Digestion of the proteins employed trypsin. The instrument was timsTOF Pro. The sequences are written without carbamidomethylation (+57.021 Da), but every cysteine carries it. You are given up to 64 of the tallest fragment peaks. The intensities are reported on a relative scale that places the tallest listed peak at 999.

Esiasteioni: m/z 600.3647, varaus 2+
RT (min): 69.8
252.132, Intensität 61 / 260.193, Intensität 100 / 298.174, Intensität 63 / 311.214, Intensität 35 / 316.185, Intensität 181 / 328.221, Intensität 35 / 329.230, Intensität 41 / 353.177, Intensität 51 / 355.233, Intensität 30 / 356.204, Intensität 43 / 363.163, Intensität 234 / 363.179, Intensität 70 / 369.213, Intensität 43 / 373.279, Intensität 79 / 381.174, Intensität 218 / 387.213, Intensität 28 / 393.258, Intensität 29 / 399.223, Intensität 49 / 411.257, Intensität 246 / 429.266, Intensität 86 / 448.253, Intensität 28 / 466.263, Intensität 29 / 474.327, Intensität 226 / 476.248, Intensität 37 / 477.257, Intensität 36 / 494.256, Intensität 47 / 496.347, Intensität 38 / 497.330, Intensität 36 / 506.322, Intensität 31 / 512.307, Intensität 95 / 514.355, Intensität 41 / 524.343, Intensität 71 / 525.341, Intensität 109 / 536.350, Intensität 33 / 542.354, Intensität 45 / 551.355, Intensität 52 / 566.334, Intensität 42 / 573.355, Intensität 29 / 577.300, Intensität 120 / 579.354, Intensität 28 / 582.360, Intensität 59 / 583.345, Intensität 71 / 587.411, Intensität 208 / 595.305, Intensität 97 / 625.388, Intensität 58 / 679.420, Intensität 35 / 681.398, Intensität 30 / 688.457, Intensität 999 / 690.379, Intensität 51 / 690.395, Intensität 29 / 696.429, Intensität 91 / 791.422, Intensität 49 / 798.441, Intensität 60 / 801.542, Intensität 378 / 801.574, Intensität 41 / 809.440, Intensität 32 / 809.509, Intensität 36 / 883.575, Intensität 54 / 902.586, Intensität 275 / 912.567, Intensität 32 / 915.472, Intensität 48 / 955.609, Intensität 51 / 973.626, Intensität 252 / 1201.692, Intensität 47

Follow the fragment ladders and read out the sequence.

From precursor m/z 600.3647 and charge 2+, the neutral mass comes to 1198.715 Da.

y fragments, read from the C-terminus, starting with one water and one proton (19.018):
y2 260.193: +241.175 = possibly K + L/I
y3 373.279: +113.086 = L/I
y4 474.327: +101.048 = T
y5 587.411: +113.084 = L/I
y6 688.457: +101.046 = T
y7 801.542: +113.085 = L/I
y8 902.586: +101.044 = T
y9 973.626: +71.040 = A
Mass difference, last y ion to MH+: 226.10 = possibly E + P

The steps fix <226.10>ATLTLTL<241.175>, where a mass stands for residues that they leave open. Leu and Ile weigh the same, so both are written L.

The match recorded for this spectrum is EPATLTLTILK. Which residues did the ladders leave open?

EP weighs 226.095, for the gap of 226.10.
LK weighs 241.179, for the gap of 241.175.
The peptide's calculated mass is 1198.717 Da.

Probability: 99%
Annotated peaks:
688.457 y6
801.542 y7
902.586 y8
973.626 y9
474.327 y4
381.174 b4-H2O
587.411 y5
316.185 int TLT
260.193 y2
595.305 b6-H2O
429.266 int TLTL
373.279 y3
298.174 int TLT-H2O
955.609 y9-H2O
494.256 b5-H2O
328.221 int LTL
809.440 b8-H2O